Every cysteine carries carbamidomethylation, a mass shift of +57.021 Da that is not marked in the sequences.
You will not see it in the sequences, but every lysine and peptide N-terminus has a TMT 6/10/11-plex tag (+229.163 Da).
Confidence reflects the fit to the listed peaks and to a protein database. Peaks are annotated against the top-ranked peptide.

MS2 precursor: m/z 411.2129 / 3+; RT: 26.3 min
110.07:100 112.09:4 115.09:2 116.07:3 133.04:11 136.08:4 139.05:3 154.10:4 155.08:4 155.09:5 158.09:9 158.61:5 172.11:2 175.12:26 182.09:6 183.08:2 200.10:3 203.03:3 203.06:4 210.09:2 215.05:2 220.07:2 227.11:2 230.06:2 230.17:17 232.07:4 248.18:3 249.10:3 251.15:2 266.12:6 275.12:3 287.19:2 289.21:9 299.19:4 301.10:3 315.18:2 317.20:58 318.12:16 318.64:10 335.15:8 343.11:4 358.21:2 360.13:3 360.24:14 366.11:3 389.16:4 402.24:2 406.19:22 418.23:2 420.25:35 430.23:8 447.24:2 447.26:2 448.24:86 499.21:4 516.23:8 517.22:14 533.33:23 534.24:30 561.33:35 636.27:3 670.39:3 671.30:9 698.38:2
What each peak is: y1 +R = 175.12 | y2 +C = 335.15 | y3 +A = 406.19 | y4 +Q = 534.24 | y5 +H = 671.30 | b1 +S = 317.20 | b2 +M = 448.24 | b3 +L = 561.33 | b4 +H = 698.38 | y1-NH3 = 158.09 | y2-NH3 = 318.12 | y3-NH3 = 389.16 | y4-H2O = 516.23 | y4-NH3 = 517.22 | b2-H2O = 430.23 | a1 = 289.21 | a2 = 420.25 | a3 = 533.33 | a4 = 670.39 | internal QA-CO = 172.11 | internal QA = 200.10 | internal AC = 232.07 | internal LH = 251.15 | internal HQ = 266.12 | internal QAC = 360.13 | imm H = 110.07 | imm R-NH3 = 112.09 | imm C(cam) = 133.04 | tag ion = 230.17
Best match: SMLHQACR - 99%
Elemental formula: C47[13C]4H87N16[15N]O14S2
Monoisotopic mass: 1230.6164 Da
Intensity explained: 82%
Bond coverage: 7 of 7
Peptide ends: one end was not made by the enzyme
Order taken from the database: none

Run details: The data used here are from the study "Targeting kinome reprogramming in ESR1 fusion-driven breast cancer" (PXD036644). Organisms in this study: Homo sapiens and Mus musculus. Sample details: material: patient-derived xenograft tumor; clinical group: ER-positive breast cancer; fraction: 04. The proteins had been digested by trypsin. Spectra from LTQ Orbitrap, fragmentation method HCD.